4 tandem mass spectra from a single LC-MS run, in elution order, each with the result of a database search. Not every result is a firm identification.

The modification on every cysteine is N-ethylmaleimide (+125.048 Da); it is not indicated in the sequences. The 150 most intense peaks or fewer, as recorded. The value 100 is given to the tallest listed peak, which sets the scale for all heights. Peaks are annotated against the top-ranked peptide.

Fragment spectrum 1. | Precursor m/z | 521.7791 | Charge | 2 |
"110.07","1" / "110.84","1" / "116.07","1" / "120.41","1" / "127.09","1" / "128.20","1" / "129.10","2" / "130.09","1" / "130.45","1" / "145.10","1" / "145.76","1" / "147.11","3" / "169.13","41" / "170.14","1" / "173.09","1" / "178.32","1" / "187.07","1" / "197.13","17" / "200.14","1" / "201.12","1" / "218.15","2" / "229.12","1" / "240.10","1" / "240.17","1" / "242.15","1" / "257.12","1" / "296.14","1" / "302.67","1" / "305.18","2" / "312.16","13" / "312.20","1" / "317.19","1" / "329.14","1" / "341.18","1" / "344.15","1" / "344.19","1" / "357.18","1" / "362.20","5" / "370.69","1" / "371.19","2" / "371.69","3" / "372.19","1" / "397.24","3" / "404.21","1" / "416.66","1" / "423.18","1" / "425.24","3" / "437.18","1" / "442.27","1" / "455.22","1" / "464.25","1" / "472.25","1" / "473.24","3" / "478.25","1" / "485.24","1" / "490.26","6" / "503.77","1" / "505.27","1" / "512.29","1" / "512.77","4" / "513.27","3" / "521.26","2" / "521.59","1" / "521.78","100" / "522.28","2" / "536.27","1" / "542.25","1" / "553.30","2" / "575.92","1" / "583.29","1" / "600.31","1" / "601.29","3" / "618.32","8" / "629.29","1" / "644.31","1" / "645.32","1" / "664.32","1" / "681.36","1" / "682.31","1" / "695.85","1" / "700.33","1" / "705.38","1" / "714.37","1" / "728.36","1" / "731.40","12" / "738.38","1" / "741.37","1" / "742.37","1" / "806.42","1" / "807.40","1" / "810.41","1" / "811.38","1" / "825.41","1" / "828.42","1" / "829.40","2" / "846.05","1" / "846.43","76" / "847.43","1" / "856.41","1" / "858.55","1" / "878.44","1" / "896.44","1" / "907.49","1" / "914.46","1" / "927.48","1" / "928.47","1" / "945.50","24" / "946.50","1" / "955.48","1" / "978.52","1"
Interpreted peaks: 147.11 (y1 +K), 218.15 (y2 +A), 305.18 (y3 +S), 362.20 (y4 +G), 490.26 (y5 +Q), 618.32 (y6 +Q), 731.40 (y7 +L), 846.43 (y8 +D), 945.50 (y9 +V), 197.13 (b2 +PV), 312.16 (b3 +D), 425.24 (b4 +L), 553.30 (b5 +Q), 681.36 (b6 +Q), 738.38 (b7 +G), 825.41 (b8 +S), 896.44 (b9 +A), 129.10 (y1-H2O), 130.09 (y1-NH3), 200.14 (y2-H2O), 201.12 (y2-NH3), 344.19 (y4-H2O), 472.25 (y5-H2O), 473.24 (y5-NH3), 600.31 (y6-H2O), 601.29 (y6-NH3), 828.42 (y8-H2O), 829.40 (y8-NH3), 927.48 (y9-H2O), 928.47 (y9-NH3), 464.25 (y9-H2O 2+), 536.27 (b5-NH3), 807.40 (b8-H2O), 878.44 (b9-H2O), 169.13 (a2), 397.24 (a4), 512.77 (precursor-H2O 2+), 513.27 (precursor-NH3 2+), 521.78 (precursor 2+), 229.12 (DL internal), 242.15 (LQ internal), 257.12 (QQ internal), 344.15 (QGSA internal), 357.18 (DLQ internal), 485.24 (DLQQ internal), 170.14 (a2 isotope), 522.28 (precursor 2+ isotope), 847.43 (y8 isotope), 946.50 (y9 isotope)
Hits:
1. PVDLQQGSAK (very high)
Calculated monoisotopic mass: 1041.5455 Da
Error: -1.8 ppm
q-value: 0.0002
Observed mass: 1041.544 Da

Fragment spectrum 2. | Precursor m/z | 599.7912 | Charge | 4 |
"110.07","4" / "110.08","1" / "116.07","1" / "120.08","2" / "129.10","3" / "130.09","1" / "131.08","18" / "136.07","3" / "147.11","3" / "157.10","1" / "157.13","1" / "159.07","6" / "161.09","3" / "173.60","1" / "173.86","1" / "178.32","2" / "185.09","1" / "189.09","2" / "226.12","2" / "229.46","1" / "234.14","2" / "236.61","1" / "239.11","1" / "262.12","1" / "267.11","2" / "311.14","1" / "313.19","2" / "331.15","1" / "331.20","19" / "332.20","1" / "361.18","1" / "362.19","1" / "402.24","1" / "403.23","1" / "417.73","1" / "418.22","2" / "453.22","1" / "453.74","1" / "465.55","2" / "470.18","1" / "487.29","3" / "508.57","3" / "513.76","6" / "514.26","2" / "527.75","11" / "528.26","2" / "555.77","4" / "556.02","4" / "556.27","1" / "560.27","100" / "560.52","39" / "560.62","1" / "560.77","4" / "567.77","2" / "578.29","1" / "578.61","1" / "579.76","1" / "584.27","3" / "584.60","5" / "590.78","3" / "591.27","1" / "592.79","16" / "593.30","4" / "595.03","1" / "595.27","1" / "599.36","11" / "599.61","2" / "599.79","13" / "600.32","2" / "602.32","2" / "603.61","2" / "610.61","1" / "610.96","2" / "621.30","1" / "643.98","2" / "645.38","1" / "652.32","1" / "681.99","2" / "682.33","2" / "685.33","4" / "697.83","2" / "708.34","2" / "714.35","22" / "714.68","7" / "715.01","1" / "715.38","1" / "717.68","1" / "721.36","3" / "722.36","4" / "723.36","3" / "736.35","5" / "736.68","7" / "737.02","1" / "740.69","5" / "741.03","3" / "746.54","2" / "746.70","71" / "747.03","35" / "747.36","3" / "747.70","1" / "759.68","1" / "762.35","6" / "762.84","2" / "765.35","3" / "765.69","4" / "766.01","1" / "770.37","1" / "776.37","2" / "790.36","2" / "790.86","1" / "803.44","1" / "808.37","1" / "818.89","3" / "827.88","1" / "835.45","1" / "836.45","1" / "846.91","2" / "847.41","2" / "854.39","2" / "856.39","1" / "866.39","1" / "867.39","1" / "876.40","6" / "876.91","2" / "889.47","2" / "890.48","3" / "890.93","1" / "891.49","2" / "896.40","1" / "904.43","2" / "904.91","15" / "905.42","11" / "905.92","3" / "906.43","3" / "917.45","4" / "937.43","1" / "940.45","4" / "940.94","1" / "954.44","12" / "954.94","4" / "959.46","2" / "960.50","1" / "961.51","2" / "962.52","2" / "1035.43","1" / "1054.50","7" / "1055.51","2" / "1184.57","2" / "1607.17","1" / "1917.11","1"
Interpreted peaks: 147.11 (y1 +K), 234.14 (y2 +S), 331.20 (y3 +P), 487.29 (y5 +GV), 602.32 (y6 +D), 959.46 (y9 +DEL), 1184.57 (y11 +PQ), 592.79 (y11 2+), 685.33 (y19 3+), 714.35 (y20 3+ +S), 746.70 (y21 3+ +P), 560.27 (y21 4+), 770.37 (y22 3+ +A), 159.07 (b2 +SA), 129.10 (y1-H2O), 130.09 (y1-NH3), 313.19 (y3-H2O), 157.10 (y3-H2O 2+), 584.27 (y11-NH3 2+), 652.32 (y12-H2O 2+), 776.37 (y14-H2O 2+), 722.36 (b8-H2O), 131.08 (a2), 599.79 (precursor 4+), 470.18 (PQDE internal), 110.07 (Imm-H), 120.08 (Imm-F), 332.20 (y3 isotope), 560.52 (y21 4+ isotope), 560.77 (y21 4+ 2nd isotope), 593.30 (y11 2+ isotope), 714.68 (y20 3+ isotope), 715.01 (y20 3+ 2nd isotope), 723.36 (b8-H2O isotope), 747.03 (y21 3+ isotope), 747.36 (y21 3+ 2nd isotope), 747.70 (y21 3+ 3rd isotope)
Hits:
1. SAPSSRPGSTFHPQDELDGVPSK (very high)
Calculated monoisotopic mass: 2395.1404 Da
Error: -2.0 ppm
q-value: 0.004
Observed mass: 2395.136 Da

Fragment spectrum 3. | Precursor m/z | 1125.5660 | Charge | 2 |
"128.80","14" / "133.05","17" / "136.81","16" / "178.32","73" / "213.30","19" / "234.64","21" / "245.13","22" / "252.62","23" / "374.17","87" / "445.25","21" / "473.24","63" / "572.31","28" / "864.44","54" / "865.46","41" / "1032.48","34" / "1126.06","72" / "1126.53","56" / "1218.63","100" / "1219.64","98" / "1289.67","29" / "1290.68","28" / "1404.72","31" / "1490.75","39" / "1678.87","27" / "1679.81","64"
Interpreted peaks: 864.44 (y8), 1218.63 (y12), 1289.67 (y13 +A), 1490.75 (y15 +SN), 245.13 (b2 +PF), 374.17 (b3 +E), 473.24 (b4 +V), 572.31 (b5 +V), 1032.48 (b10), 445.25 (a4), 1219.64 (y12 isotope)
Hits:
1. PFEVVSTSNAPSAVGPYSQ(deam)AIK (moderate)
Observed mass: 2249.117 Da

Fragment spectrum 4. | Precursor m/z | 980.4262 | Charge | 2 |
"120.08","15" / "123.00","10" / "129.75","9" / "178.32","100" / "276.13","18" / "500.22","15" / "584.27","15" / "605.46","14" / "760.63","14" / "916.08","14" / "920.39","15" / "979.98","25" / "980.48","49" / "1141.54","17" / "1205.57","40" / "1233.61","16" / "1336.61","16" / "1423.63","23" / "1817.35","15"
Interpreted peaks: 1205.57 (y11), 1336.61 (y12 +M), 1423.63 (y13 +S), 276.13 (b3 +AGF), 120.08 (Imm-F)
Hits:
1. AGFMESMGCGAQVLM(ox)SAK as its M+1 isotope (low)
Observed mass: 1958.838 Da (M+1 peak)

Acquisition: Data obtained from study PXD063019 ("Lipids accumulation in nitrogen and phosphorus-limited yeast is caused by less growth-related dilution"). Organisms in this study: Yarrowia lipolytica and Rhodotorula toruloides. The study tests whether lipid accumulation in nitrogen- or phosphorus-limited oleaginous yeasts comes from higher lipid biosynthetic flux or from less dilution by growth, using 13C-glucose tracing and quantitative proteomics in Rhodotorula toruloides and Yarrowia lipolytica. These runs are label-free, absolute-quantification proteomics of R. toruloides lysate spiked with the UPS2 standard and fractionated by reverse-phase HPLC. Conditions of this sample: strain: IFO0880; material: cells; method: label-free data-dependent acquisition, Orbitrap Fusion Lumos. For digestion, trypsin was used. How were the ions fragmented? By HCD.